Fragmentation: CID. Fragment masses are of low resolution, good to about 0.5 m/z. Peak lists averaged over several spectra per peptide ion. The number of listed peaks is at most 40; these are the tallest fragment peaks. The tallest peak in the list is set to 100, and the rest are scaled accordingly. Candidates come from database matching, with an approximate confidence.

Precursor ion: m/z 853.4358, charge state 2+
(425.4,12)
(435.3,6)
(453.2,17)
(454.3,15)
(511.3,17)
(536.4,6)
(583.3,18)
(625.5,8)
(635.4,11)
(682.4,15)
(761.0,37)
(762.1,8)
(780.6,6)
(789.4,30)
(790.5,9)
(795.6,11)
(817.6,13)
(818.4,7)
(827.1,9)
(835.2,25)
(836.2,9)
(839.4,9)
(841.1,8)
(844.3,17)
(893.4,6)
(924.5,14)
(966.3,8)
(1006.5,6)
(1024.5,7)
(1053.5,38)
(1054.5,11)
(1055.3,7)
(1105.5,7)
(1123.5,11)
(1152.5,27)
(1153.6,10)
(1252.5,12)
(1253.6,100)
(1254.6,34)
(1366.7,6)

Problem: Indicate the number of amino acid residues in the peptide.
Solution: The peptide has 17 residues.

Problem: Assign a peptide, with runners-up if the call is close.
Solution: AGGPGITVEELVESYGK, 99%

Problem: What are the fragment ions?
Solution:
425.4	a6
435.3	b6-H2O
453.2	b6
536.4	b7-H2O
583.3	y5
625.5	a8
635.4	b8-H2O
682.4	y6
761.0	y14++
789.4	y15++
795.6	y7
844.3	p-H2O++
893.4	b10-H2O
924.5	y8
1006.5	b11-H2O
1024.5	b11
1053.5	y9
1054.5	y9 M+1
1105.5	b12-H2O
1123.5	b12
1152.5	y10
1153.6	y10 M+1
1252.5	b13
1253.6	y11
1254.6	y11 M+1
1366.7	y12

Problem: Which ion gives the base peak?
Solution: m/z 1253.6: y11, the last 11 residues (TVEELVESYGK), charge 1+.

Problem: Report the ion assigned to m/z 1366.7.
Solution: The signal at m/z 1366.7 is annotated y12: the last 12 residues (ITVEELVESYGK), charge 1+.

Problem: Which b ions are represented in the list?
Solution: b6, b11, b12 and b13.